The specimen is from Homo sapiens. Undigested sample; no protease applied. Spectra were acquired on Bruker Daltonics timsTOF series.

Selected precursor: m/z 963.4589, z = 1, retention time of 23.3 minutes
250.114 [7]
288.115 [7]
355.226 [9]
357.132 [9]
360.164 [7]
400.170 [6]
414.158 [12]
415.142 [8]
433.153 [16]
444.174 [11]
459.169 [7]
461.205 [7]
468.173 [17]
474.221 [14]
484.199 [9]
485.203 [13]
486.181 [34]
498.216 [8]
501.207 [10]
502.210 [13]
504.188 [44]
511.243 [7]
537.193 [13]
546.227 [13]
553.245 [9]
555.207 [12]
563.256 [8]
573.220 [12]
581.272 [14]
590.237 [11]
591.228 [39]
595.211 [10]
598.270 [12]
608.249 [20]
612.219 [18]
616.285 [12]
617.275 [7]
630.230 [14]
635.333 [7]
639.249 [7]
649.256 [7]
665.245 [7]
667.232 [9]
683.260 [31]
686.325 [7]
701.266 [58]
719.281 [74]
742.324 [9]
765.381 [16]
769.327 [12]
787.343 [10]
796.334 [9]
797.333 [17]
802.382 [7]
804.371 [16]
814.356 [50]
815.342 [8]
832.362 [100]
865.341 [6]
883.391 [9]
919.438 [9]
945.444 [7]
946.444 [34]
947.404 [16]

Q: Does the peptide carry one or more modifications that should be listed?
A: No, none.

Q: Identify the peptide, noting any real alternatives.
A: SESEASQIL - 0.99

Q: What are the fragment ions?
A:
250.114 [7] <?>
288.115 [7] <int(SEA)>
355.226 [9] <y3-H2O>
357.132 [9] <?>
360.164 [7] <?>
400.170 [6] <?>
414.158 [12] <?>
415.142 [8] <b4-H2O>
433.153 [16] <b4>
444.174 [11] <?>
459.169 [7] <?>
461.205 [7] <?>
468.173 [17] <?>
474.221 [14] <?>
484.199 [9] <?>
485.203 [13] <?>
486.181 [34] <b5-H2O>
498.216 [8] <?>
501.207 [10] <?>
502.210 [13] <?>
504.188 [44] <b5>
511.243 [7] <?>
537.193 [13] <?>
546.227 [13] <?>
553.245 [9] <?>
555.207 [12] <?>
563.256 [8] <?>
573.220 [12] <b6-H2O>
581.272 [14] <?>
590.237 [11] <?>
591.228 [39] <b6>
595.211 [10] <?>
598.270 [12] <?>
608.249 [20] <?>
612.219 [18] <?>
616.285 [12] <?>
617.275 [7] <?>
630.230 [14] <?>
635.333 [7] <?>
639.249 [7] <?>
649.256 [7] <?>
665.245 [7] <?>
667.232 [9] <?>
683.260 [31] <?>
686.325 [7] <?>
701.266 [58] <b7-H2O>
719.281 [74] <b7>
742.324 [9] <?>
765.381 [16] <?>
769.327 [12] <?>
787.343 [10] <?>
796.334 [9] <?>
797.333 [17] <?>
802.382 [7] <?>
804.371 [16] <a8>
814.356 [50] <b8-H2O>
815.342 [8] <b8-NH3>
832.362 [100] <b8>
865.341 [6] <?>
883.391 [9] <?>
919.438 [9] <?>
945.444 [7] <prec-H2O>
946.444 [34] <prec-NH3>
947.404 [16] <?>

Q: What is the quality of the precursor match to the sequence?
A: We calculate m/z 963.4629, so the error is -4.2 ppm.

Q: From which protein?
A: Ribosomal protein S6 kinase alpha-4 (RPS6KA4, O75676), residues 502 to 510.

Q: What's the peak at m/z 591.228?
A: m/z 591.228 is due to b6, that is, the first 6 residues (SESEAS), charge 1+.

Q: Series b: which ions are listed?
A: b4, b5, b6, b7 and b8.